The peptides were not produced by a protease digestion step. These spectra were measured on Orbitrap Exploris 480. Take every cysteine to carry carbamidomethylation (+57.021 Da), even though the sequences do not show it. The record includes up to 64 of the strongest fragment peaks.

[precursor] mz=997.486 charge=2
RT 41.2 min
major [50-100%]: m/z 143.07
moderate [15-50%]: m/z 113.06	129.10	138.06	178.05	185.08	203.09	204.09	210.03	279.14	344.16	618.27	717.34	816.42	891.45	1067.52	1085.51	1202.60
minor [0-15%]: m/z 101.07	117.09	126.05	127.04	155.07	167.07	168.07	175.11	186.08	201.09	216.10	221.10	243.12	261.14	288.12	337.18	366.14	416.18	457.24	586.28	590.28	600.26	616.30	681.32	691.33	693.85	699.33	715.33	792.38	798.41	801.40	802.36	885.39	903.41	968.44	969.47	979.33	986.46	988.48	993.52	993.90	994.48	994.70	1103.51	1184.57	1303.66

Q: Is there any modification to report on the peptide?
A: The answer is no.

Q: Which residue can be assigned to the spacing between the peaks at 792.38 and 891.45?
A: Peak-to-peak difference 99.07; matches valine (V), residue mass 99.07.

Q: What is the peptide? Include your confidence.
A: SQQIEESTTVVTTQSAEVG - confident

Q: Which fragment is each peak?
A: 101.07 imm. Q, 175.11 y2, 216.10 b2, 288.12 int. SAE, 344.16 b3, 416.18 int. QSAE, 457.24 b4, 586.28 b5, 590.28 y6, 691.33 y7, 715.33 b6, 792.38 y8, 802.36 b7, 885.39 b8-H2O, 891.45 y9, 903.41 b8, 986.46 b9-H2O, 988.48 p-H2O++, 1085.51 b10-H2O, 1103.51 b10, 1184.57 b11-H2O, 1202.60 b11, 1303.66 b12

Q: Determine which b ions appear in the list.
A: b2, b3, b4, b5, b6, b7, b8, b10, b11 and b12.